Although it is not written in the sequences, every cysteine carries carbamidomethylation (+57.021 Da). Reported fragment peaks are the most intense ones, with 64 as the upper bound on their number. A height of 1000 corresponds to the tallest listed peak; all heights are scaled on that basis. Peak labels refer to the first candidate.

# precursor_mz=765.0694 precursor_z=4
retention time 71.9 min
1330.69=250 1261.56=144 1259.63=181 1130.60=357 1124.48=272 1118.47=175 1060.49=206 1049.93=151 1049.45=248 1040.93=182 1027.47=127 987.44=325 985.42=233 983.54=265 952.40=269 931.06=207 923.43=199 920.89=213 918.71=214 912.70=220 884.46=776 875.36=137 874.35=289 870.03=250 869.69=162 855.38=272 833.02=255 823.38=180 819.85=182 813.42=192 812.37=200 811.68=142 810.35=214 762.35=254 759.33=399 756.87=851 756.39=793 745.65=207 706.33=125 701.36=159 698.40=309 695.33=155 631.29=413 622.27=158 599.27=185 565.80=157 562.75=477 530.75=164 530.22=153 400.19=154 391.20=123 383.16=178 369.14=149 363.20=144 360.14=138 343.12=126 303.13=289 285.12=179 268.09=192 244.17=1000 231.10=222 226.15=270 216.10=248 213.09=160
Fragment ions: y2-H2O at 226.15 | y2 at 244.17 | b3-H2O at 285.12 | b3 at 303.13 | y3 at 391.20 | y9-CH4SO^2+ at 530.75 | y9^2+ at 562.75 | y5 at 622.27 | y10^2+ at 631.29 | y6-CH4SO at 695.33 | y18^3+ at 745.65 | y6 at 759.33 | y12^2+ at 762.35 | y13^2+ at 819.85 | y14-CH4SO^2+ at 823.38 | y14^2+ at 855.38 | y7 at 874.35 | y22^3+ at 918.71 | y15^2+ at 920.89 | y23^3+ at 952.40 | y16^2+ at 985.42 | y8 at 987.44 | y17-NH3^2+ at 1040.93 | y17^2+ at 1049.45 | y9 at 1124.48 | y10 at 1261.56
Peptide call: SNTEETCHQEMADYVHHLDHCAM[Oxidation]PK isolated at M+1
P(correct): 98%
Modifications: oxidation on M23
Share of listed intensity explained: 44%
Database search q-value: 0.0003
Neutral mass: 3056.248 Da (M+1 peak)

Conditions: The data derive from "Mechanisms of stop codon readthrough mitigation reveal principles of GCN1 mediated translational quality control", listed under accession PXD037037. Species listed for the study: Caenorhabditis elegans and Homo sapiens. Digestion: trypsin. Which instrument and fragmentation? Q Exactive HF and HCD.